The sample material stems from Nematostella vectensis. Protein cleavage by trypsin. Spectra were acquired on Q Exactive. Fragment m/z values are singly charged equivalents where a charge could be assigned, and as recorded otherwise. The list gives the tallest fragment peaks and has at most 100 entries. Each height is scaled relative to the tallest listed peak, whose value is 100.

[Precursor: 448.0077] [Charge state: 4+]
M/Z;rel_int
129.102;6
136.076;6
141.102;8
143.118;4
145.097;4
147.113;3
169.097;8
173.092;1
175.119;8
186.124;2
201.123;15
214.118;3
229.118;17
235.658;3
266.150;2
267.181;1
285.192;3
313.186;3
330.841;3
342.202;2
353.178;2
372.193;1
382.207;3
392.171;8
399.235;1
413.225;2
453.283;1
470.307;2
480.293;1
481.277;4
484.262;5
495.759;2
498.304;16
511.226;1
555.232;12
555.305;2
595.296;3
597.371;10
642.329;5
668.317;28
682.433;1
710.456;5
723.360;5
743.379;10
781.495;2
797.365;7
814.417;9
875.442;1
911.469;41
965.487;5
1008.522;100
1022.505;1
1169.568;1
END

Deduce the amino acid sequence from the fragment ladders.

The precursor at m/z 448.0077, charge 4+, has a neutral mass of 1788.002 Da.

Starting from water plus a proton (19.018), the y series reads from the C-terminus:
y1 175.119: +156.101 = R
y3 413.225: +238.106 = a gap consistent with H + T
y4 484.262: +71.037 = A
y5 555.305: +71.043 = A
y6 642.329: +87.024 = S
y7 743.379: +101.050 = T
y8 814.417: +71.038 = A
y9 911.469: +97.052 = P
y10 1008.522: +97.053 = P
The last y ion falls 780.49 short of MH+, which corresponds to residues left unassigned

b ladder, starting at 1.007 for a proton, read from the N-terminus:
b2 186.124: +185.117 = a gap consistent with G + K
b3 285.192: +99.068 = V
b4 399.235: +114.043 = N
b5 498.304: +99.069 = V
b6 597.371: +99.067 = V
b7 710.456: +113.085 = L/I
b8 781.495: +71.039 = A

Reading, N- to C-terminus: {185.117}VNVVLAPPATSAA{238.106}R (unresolved stretches are given as masses). Mass does not tell L from I, so L stands for either.

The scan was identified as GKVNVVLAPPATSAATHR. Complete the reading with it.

- GK: calculated 185.116, observed 185.117
- TH: calculated 238.107, observed 238.106
The whole peptide comes to 1788.001 Da, against 1788.002 measured.

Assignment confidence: confident, 99%
Identified fragments:
145.097  int(AT-CO)
169.097  b2-NH3
173.092  int(AT)
175.119  y1
186.124  b2
214.118  int(VN)
266.150  int(APP)
267.181  b3-H2O
285.192  b3
313.186  int(VNV)
372.193  y7(2+)
382.207  b4-NH3
399.235  b4
413.225  y3
470.307  a5
480.293  b5-H2O
481.277  b5-NH3
484.262  y4
495.759  y10-H2O(2+)
498.304  b5
555.305  y5
597.371  b6
642.329  y6
710.456  b7
743.379  y7
781.495  b8
814.417  y8
911.469  y9
1008.522  y10